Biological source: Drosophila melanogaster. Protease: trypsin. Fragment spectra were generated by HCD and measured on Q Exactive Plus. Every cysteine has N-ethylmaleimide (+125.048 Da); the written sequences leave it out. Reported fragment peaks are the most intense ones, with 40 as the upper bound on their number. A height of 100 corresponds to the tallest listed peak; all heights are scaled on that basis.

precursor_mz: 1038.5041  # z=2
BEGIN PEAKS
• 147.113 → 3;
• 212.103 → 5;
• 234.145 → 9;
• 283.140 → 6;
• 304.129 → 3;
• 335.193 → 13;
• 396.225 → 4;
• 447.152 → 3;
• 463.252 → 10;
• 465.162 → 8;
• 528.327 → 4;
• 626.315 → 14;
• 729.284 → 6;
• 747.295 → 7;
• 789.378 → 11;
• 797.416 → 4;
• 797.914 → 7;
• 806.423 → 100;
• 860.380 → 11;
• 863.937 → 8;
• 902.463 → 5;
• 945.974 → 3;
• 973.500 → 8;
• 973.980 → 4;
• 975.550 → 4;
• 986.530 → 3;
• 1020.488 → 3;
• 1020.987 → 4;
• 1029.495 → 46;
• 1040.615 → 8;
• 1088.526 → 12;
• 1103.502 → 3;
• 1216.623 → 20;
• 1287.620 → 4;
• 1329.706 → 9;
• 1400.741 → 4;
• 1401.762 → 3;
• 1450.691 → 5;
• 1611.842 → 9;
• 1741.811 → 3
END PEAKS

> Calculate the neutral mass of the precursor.
That works out to 2074.994 Da: (m/z − 1.00728) × 2.

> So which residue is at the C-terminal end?
K, lysine.

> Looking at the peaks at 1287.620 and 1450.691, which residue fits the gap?
The residue mass of tyrosine (Y) is 163.063, which matches the gap of 163.071.

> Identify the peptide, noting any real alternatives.
1. EGYDPNAIKDALYYQTSK | 0.99

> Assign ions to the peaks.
{"147.113": "y1", "212.103": "int PN", "234.145": "y2", "283.140": "int PNA", "335.193": "y3", "396.225": "int PNAI", "447.152": "b4-H2O", "463.252": "y4", "465.162": "b4", "626.315": "y5", "729.284": "b7-H2O", "747.295": "b7", "789.378": "y6", "797.416": "y14-H2O²⁺", "797.914": "y14-NH3²⁺", "806.423": "y14²⁺", "860.380": "b8", "863.937": "y15²⁺", "902.463": "y7", "973.500": "y8", "973.980": "y17²⁺", "1029.495": "precursor-H2O²⁺", "1088.526": "y9", "1103.502": "b10", "1216.623": "y10", "1287.620": "b12", "1329.706": "y11", "1400.741": "y12", "1450.691": "b13", "1611.842": "y14", "1741.811": "b15"}

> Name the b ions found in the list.
b4, b7, b8, b10, b12, b13 and b15.

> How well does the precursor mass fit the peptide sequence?
The m/z should be 1038.4997 in theory, so the error is +4.3 ppm.

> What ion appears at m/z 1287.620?
mz=1287.620; ion=b12; description=the first 12 residues (EGYDPNAIKDAL), charge 1+